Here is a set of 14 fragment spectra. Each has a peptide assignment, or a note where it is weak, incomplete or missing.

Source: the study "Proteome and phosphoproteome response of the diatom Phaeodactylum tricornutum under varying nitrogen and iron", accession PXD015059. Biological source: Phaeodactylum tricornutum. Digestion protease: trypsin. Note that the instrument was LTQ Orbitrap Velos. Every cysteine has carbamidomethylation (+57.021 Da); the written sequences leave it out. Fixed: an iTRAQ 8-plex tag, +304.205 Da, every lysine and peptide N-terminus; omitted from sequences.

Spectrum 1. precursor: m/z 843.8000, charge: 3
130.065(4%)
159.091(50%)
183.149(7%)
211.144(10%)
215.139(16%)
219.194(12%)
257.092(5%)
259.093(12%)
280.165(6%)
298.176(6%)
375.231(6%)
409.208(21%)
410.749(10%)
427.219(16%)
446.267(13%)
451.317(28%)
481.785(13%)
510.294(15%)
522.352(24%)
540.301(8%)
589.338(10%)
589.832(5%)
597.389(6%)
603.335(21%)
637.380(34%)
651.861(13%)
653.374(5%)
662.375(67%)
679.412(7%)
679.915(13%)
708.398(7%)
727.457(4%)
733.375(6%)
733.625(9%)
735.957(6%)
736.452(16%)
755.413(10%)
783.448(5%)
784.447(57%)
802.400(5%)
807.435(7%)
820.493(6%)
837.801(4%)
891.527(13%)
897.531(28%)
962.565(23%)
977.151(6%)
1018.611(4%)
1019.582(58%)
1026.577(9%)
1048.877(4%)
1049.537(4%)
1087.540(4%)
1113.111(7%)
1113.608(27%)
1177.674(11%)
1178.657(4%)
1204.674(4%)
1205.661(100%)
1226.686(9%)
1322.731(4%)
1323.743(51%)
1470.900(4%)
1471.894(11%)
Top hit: LAM(ox)LAAAGWPLSELFDAK as its M+1 isotope [confident]
Calculated mass: 2527.3970 Da
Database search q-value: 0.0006
Fragment annotation:
159.091 immonium W
183.149 internal PL-CO
211.144 internal PL
280.165 internal PLS-H2O
298.176 internal PLS
427.219 internal PLSE
451.317 y1
522.352 y2
540.301 internal PLSEL
637.380 y3
653.374 y9-H2O^2
662.375 y9^2
755.413 y10^2
784.447 y4
820.493 b5
837.801 prec-NH3^3
891.527 b6
897.531 y5
962.565 b7
1019.582 b8
1026.577 y6
1113.608 y7
1177.674 a9
1205.661 b9
1226.686 y8
1323.743 y9

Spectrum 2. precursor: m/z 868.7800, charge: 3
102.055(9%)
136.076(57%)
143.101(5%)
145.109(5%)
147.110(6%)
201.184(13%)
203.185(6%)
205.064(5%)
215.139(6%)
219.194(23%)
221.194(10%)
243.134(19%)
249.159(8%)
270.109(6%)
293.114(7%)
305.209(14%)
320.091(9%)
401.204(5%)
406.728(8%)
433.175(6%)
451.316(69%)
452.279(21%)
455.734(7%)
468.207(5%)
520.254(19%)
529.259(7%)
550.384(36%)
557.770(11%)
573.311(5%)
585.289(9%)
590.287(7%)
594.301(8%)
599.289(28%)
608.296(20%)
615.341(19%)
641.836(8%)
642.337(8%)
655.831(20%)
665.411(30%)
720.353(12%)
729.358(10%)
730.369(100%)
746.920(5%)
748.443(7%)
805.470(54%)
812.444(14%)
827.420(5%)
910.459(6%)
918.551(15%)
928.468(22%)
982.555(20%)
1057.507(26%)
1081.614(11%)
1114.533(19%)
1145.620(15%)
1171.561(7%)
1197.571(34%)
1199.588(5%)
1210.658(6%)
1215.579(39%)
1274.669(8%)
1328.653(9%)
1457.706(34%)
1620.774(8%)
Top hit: FYDPTEGTLEYLGM(ox)DVK as its M+2 isotope [confident]
Calculated mass: 2601.3134 Da
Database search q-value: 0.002
Fragment annotation:
102.055 immonium E
136.076 immonium Y
205.064 internal GM(ox)
215.139 internal TL
243.134 internal LE
293.114 internal EY
305.209 cleaved tag
320.091 internal GM(ox)D
401.204 internal EGTL
406.728 y4^2
433.175 internal LGM(ox)D
451.316 y1
452.279 b1
550.384 y2
573.311 y7^2
615.341 b2
665.411 y3
730.369 b3
748.443 y4-CH4SO
805.470 y5-CH4SO
812.444 y4
827.420 b4
910.459 b5-H2O
918.551 y6-CH4SO
928.468 b5
982.555 y6
1057.507 b6
1081.614 y7-CH4SO
1114.533 b7
1145.620 y7
1197.571 b8-H2O
1210.658 y8-CH4SO
1215.579 b8
1328.653 b9
1457.706 b10
1620.774 b11

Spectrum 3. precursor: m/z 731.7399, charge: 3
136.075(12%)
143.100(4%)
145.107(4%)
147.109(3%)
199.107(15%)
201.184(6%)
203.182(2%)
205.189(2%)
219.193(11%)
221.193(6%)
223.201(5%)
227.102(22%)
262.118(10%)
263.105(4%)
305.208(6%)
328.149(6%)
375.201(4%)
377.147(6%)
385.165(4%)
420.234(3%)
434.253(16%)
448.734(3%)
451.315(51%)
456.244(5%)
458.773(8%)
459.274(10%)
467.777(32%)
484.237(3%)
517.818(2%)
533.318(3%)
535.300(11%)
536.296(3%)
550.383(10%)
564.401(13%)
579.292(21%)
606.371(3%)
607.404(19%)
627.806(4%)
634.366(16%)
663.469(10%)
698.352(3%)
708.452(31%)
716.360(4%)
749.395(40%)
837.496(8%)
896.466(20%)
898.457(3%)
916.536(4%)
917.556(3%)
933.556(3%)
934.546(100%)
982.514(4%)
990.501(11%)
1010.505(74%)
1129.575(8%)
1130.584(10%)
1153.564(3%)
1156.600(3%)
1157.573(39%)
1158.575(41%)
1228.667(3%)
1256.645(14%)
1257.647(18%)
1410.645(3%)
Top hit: ETVDFNFVPETGVK as its M+3 isotope [confident]
Calculated mass: 2189.1830 Da
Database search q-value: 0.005
Fragment annotation:
199.107 internal PE-CO
227.102 internal PE
262.118 internal FN
328.149 internal PET
434.253 b1
451.315 y1
458.773 y6-H2O^2
459.274 y6-H2O^2 13C
467.777 y6^2
484.237 internal PETGV
535.300 b2
550.383 y2
606.371 a3
607.404 y3
634.366 b3
708.452 y4
749.395 b4
837.496 y5
896.466 b5
916.536 y6-H2O
934.546 y6
982.514 a6
1010.505 b6
1129.575 a7
1130.584 a7 13C
1157.573 b7
1158.575 b7 13C
1256.645 b8
1257.647 b8 13C

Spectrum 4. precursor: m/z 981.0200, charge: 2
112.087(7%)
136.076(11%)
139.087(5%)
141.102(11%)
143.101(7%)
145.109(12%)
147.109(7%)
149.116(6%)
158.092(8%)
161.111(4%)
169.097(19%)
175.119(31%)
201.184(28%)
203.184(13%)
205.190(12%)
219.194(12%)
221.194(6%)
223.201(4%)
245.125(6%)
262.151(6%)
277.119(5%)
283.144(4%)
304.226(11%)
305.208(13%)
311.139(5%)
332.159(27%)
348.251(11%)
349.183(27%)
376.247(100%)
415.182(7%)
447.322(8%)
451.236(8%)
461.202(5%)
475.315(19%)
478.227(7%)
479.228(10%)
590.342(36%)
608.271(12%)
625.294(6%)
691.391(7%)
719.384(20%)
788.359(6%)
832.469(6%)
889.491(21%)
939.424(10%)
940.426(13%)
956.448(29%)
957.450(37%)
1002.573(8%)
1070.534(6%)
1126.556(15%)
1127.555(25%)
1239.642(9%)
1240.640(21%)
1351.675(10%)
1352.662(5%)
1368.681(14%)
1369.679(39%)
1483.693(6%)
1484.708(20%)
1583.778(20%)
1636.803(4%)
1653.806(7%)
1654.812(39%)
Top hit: AVDELGLPAYFESSR as its M+3 isotope [confident]
Calculated mass: 1957.0100 Da
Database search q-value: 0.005
Fragment annotation:
112.087 immonium R-NH3
136.076 immonium Y
141.102 internal PA-CO
158.092 y1-NH3
169.097 internal PA
175.119 y1
245.125 y2-NH3
262.151 y2
277.119 internal FE
283.144 internal YF-CO
311.139 internal YF
332.159 y3-NH3
348.251 a1
349.183 y3
376.247 b1
415.182 internal DELG
447.322 a2
461.202 y4-NH3
475.315 b2
478.227 y4
479.228 internal PAYF
590.342 b3
608.271 y5-NH3
625.294 y5
691.391 a4
719.384 b4
788.359 y6
832.469 b5
889.491 b6
939.424 y8-NH3
940.426 y8-NH3 13C
956.448 y8
957.450 y8 13C
1002.573 b7
1126.556 y10
1127.555 y10 13C
1239.642 y11
1240.640 y11 13C
1351.675 y12-NH3
1368.681 y12
1369.679 y12 13C
1483.693 y13
1484.708 y13 13C

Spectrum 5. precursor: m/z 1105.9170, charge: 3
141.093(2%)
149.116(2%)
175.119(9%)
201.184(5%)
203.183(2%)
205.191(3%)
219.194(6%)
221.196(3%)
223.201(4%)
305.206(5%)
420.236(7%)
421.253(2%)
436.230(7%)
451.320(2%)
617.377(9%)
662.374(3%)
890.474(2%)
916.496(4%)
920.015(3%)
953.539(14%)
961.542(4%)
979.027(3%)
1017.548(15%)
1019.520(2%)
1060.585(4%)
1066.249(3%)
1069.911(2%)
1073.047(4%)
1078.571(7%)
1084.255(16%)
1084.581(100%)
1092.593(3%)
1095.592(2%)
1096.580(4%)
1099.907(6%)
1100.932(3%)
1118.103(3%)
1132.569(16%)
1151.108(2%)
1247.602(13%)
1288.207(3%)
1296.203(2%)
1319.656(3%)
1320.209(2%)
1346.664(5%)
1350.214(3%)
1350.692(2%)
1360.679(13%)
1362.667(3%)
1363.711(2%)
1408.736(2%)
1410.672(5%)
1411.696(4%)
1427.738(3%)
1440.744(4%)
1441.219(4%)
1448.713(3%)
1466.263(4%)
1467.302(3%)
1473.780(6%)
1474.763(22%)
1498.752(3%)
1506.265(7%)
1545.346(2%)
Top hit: DLEGAQTM(diox)IDKIIDDTNANPVFVR [probable]
Calculated mass: 3314.7278 Da
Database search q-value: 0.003
Fragment annotation:
175.119 y1
420.236 b1
421.253 y3
617.377 y5
662.374 b3
916.496 y8
953.539 y14^2
1017.548 y9
1019.520 b7
1092.593 b14^2
1099.907 prec-H2O^3
1132.569 y10
1247.602 y11
1360.679 y12
1410.672 b10
1473.780 y13

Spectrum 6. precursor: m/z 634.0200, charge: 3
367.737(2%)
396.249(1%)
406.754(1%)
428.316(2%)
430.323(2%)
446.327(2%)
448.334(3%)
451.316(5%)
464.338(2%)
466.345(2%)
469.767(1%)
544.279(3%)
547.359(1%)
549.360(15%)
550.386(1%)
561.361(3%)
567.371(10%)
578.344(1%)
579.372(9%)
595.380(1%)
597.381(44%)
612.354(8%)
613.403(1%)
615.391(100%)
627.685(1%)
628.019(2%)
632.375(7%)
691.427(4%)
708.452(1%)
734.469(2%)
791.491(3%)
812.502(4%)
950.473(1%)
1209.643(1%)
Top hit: unidentified

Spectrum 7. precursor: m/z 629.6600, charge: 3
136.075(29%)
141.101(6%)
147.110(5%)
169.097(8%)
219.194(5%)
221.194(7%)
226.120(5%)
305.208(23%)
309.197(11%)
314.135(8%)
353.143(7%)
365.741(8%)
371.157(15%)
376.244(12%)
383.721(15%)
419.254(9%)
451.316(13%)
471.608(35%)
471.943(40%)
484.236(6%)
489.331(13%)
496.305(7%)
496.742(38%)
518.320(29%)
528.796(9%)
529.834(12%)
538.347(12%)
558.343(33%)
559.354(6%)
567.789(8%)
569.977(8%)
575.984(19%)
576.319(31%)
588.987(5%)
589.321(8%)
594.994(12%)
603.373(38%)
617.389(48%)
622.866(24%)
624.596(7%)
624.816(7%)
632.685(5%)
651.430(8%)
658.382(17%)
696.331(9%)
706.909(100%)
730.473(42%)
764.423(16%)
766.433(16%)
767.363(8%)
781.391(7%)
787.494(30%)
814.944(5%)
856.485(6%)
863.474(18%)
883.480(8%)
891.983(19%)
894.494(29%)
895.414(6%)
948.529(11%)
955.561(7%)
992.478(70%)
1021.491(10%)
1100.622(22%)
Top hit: AINYQPGAASTEFGR as its M+1 isotope [confident]
Calculated mass: 1884.9637 Da
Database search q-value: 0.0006
Fragment annotation:
136.075 immonium Y
305.208 cleaved tag
376.244 b1
489.331 b2
496.742 y10^2
603.373 b3
696.331 y6
766.433 b4
767.363 y7
894.494 b5
895.414 y9
992.478 y10

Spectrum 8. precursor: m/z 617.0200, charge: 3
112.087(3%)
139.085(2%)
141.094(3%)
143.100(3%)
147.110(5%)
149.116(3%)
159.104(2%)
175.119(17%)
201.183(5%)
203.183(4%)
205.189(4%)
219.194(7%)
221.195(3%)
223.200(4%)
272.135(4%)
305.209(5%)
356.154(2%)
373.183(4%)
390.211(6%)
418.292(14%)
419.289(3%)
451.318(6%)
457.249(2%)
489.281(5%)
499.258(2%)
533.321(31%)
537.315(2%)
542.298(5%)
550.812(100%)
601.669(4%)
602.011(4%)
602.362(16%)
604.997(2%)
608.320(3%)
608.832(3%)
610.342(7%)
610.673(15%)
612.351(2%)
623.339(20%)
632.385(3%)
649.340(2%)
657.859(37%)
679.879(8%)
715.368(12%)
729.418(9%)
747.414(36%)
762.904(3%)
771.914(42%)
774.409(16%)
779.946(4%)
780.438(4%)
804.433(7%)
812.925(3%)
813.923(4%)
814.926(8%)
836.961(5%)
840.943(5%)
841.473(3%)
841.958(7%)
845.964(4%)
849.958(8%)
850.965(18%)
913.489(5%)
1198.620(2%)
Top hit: LDVDGLRGDIVTNR as its M+2 isotope [confident]
Calculated mass: 1846.0215 Da
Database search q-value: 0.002
Fragment annotation:
112.087 immonium R-NH3
175.119 y1
272.135 y2-NH3
373.183 y3-NH3
390.211 y3
418.292 b1
457.249 y8-NH3^2
489.281 y4
533.321 b2
537.315 b7^2
542.298 y10-NH3^2
550.812 y10^2
602.362 y5
608.320 y11^2
610.342 prec-H2O^3
610.673 prec-NH3^3
623.339 b9^2
632.385 b3
649.340 y12-NH3^2
657.859 y12^2
679.879 b10^2
715.368 y13^2
729.418 b11^2
747.414 b4
774.409 y7
779.946 b12^2
804.433 b5
836.961 b13^2
913.489 y8-NH3
1198.620 y11-NH3

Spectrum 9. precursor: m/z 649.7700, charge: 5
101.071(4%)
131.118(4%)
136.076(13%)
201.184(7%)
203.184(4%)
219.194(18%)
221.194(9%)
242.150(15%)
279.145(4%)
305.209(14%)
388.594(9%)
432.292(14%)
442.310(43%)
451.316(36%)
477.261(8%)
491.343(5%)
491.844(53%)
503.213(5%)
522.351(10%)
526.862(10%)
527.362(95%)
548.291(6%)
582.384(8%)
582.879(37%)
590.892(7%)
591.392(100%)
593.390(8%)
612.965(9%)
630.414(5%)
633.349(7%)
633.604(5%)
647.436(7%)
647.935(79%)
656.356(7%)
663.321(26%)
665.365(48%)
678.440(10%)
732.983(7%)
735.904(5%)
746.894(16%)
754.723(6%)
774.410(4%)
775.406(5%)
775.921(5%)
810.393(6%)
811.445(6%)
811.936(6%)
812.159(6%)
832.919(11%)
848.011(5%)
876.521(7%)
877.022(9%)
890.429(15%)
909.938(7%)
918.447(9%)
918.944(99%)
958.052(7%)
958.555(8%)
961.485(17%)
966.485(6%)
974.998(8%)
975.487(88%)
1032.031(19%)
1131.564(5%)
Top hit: GDADFSKYGDDGILQAVKK as its M+1 isotope [confident]
Calculated mass: 3242.8222 Da
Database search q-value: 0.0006
Fragment annotation:
101.071 immonium Q
136.076 immonium Y
242.150 internal LQ
305.209 cleaved tag
432.292 y6^3
442.310 y2^2
451.316 y1
477.261 b2
491.844 y3^2
527.362 y4^2
548.291 b3
582.879 y5-NH3^2
591.392 y5^2
647.935 y6^2
656.356 b7-H2O^2
663.321 b4
665.365 b7^2
732.983 y8^2
746.894 b8^2
775.406 b9^2
810.393 b5
812.159 y14^3
832.919 b10^2
848.011 y10^2
876.521 y11^2
877.022 y11^2 13C
890.429 b11^2
909.938 b12-H2O^2
918.944 b12^2
958.052 y12^2
958.555 y12^2 13C
966.485 b13-H2O^2
975.487 b13^2
1032.031 b14^2
1131.564 b16^2

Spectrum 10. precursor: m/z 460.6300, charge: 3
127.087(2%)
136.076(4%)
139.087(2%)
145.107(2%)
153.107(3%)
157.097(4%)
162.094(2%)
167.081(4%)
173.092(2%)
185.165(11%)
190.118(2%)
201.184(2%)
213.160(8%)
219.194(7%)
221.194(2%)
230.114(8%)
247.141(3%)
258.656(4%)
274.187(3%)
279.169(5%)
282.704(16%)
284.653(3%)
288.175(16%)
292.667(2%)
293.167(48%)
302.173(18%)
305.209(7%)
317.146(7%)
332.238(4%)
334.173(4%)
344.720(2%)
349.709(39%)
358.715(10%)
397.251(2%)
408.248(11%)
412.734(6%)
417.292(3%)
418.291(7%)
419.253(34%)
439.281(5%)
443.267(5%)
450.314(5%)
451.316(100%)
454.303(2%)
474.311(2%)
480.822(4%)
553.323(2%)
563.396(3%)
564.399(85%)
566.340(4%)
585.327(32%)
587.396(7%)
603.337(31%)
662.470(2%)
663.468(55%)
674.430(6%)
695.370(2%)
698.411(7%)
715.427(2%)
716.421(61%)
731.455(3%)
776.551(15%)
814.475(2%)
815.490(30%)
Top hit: NPSIVIK as its M+1 isotope [confident]
Calculated mass: 1377.8805 Da
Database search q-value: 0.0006
Fragment annotation:
185.165 internal IV-CO
213.160 internal IV
274.187 y2-NH3^2
282.704 y2^2
305.209 cleaved tag
332.238 y3^2
419.253 b1
451.316 y1
480.822 y6^2
564.399 y2
585.327 b3-H2O
603.337 b3
663.468 y3
698.411 b4-H2O
716.421 b4
776.551 y4
815.490 b5

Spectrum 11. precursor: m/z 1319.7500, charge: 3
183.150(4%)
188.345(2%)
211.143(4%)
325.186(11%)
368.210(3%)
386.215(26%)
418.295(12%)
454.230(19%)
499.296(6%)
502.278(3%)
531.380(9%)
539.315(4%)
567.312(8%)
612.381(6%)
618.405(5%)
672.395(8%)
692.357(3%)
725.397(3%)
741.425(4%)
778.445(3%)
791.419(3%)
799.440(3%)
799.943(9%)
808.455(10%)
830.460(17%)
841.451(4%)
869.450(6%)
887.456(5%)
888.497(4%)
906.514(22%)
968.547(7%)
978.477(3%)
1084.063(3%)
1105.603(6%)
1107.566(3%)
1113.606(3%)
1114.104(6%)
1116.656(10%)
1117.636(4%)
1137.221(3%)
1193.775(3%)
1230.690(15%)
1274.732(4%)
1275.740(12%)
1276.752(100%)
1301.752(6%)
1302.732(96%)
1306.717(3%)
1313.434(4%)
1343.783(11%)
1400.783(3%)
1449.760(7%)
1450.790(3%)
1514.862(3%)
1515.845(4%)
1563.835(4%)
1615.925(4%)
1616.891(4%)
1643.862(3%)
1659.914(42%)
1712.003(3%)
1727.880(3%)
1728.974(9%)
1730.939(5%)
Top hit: ILSGSGSPLNIGNTLPLNEIPLGSSIHNIELIPNR as its M+3 isotope [possible]; else ILSGSGSPLNIGNTLPLN(deam)EIPLGSSIHNIELIPNR as its M+2 isotope [possible]
The extra dalton could be deamidation or an isotope peak.
Fragment annotation, taking the likeliest candidate:
325.186 internal PLN
386.215 y3
418.295 b1
454.230 internal PLNE
499.296 y4
531.380 b2
567.312 internal PLNEI
612.381 y5
618.405 b3
725.397 y13^2
741.425 y6
830.460 y15^2
888.497 b7-H2O
906.514 b7
968.547 y8
1105.603 y9
1113.606 y20^2
1114.104 y20^2 13C
1116.656 b9
1230.690 b10
1343.783 b11
1400.783 b12
1449.760 y13
1514.862 b13
1515.845 y28-H2O^2
1659.914 y15
1728.974 b15

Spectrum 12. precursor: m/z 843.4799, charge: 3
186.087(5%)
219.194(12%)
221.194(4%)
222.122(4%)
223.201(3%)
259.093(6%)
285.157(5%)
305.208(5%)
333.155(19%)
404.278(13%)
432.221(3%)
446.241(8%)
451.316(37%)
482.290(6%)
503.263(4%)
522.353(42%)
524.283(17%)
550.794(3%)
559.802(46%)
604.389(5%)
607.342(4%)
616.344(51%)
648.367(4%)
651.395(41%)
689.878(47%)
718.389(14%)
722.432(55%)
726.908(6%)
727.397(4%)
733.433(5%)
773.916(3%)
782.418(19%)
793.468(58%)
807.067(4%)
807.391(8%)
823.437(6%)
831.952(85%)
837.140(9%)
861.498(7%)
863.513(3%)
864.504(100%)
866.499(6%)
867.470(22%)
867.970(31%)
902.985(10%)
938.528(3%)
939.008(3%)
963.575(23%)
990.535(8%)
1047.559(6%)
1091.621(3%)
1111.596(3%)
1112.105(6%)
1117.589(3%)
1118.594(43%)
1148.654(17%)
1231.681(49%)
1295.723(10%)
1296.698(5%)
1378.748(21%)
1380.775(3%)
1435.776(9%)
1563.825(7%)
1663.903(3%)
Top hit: VSLEQEGALFGQVAAAEAK as its M+2 isotope [confident]
Calculated mass: 2525.3951 Da
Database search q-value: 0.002
Fragment annotation:
186.087 internal GQ
285.157 internal GQV
333.155 internal FGQ
404.278 b1
432.221 internal FGQV
446.241 internal LFGQ
451.316 y1
482.290 y7^2
522.353 y2
604.389 b3
648.367 y10^2
651.395 y3
722.432 y4
733.433 b4
793.468 y5
861.498 b5
864.504 y6
963.575 y7
990.535 b6
1047.559 b7
1091.621 y8
1118.594 b8
1148.654 y9
1231.681 b9
1295.723 y10
1378.748 b10
1435.776 b11
1563.825 b12

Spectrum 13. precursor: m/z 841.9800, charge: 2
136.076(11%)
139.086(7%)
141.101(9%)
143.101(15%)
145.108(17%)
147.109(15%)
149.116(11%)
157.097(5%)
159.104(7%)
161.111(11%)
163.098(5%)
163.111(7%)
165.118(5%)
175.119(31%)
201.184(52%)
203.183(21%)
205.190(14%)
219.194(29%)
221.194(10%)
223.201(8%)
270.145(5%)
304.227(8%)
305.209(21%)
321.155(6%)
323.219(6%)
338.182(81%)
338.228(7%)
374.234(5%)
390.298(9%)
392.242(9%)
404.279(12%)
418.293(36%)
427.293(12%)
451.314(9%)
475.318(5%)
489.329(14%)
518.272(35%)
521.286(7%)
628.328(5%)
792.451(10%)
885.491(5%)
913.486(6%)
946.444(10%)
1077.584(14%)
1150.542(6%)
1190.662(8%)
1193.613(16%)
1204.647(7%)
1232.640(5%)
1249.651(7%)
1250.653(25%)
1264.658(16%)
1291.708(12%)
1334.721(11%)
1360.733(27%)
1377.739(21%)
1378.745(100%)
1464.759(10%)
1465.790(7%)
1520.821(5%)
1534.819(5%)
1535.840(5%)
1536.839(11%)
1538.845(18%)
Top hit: IAPATTSVAIDYR as its M+1 isotope [possible]
Fragment annotation:
136.076 immonium Y
175.119 y1
270.145 internal PAT
321.155 y2-NH3
338.182 y2
390.298 a1
418.293 b1
489.329 b2
1193.613 y11
1264.658 y12

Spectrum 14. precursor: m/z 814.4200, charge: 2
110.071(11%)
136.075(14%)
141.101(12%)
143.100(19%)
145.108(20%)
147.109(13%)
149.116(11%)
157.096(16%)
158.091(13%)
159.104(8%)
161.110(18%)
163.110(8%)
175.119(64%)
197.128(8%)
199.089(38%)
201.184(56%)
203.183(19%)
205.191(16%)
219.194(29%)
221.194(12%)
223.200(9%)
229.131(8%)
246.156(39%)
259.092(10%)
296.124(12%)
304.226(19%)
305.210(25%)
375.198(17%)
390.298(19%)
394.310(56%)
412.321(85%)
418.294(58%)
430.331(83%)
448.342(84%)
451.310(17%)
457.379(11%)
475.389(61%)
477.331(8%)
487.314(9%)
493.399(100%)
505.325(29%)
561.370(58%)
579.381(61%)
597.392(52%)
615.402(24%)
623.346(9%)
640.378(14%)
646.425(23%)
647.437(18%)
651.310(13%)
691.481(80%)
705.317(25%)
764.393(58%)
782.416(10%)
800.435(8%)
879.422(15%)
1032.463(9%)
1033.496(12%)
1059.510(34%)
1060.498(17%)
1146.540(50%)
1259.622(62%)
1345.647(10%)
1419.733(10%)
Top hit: LSPM(ox)DLFQ(deam)EAR [probable]
Calculated mass: 1626.8230 Da
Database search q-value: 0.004
Fragment annotation:
158.091 y1-NH3
175.119 y1
229.131 y2-NH3
246.156 y2
305.210 cleaved tag
375.198 y3
390.298 a1
418.294 b1
477.331 a2
487.314 b2-H2O
505.325 b2
651.310 y5
764.393 y6
782.416 prec-CH4SO^2
879.422 y7
1059.510 y9-CH4SO
1146.540 y10-CH4SO